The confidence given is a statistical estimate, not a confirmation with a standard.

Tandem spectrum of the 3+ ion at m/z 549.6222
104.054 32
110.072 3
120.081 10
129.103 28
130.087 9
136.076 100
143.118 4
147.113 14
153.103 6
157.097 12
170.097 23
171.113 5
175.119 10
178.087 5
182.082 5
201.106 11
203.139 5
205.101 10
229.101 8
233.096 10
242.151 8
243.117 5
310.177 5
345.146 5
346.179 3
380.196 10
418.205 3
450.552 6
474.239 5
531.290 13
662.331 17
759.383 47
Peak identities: 175.119 y1 +R | 418.205 y3 +NE | 531.290 y4 +L | 662.331 y5 +M | 759.383 y6 +P | 380.196 y6++ | 233.096 b2 +TM | 346.179 b3 +L | 474.239 b4 +Q | 205.101 a2 | 104.054 imm(M)
Best hit: TMLQIAVMPMLNER
Confidence: 99%
Chemical formula: C70H123N19O20S3 | Calculated mass: 1645.8354 Da | Precursor mass error: +5.7 ppm | Backbone bonds with an ion: 8 of 13 | Protein: Phospholipid transfer protein (PLTP, F7CR03) | Protein positions: 467-480 | Residues the ladder does not order: T1-M2, I5-M8, N12-E13

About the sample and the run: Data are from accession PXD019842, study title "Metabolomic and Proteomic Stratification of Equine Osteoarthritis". The sample is from Equus caballus. Synovial fluid treated with hyaluronidase and filtered; native or ProteoMiner-depleted; trypsin (plus Lys-C for depleted) digestion; nanoLC Q Exactive, 60, 90 or 120 min gradients. The sample: material: synovial fluid; extract: ProteoMiner depleted. The sample was digested using trypsin. Acquisition instrument: Q Exactive.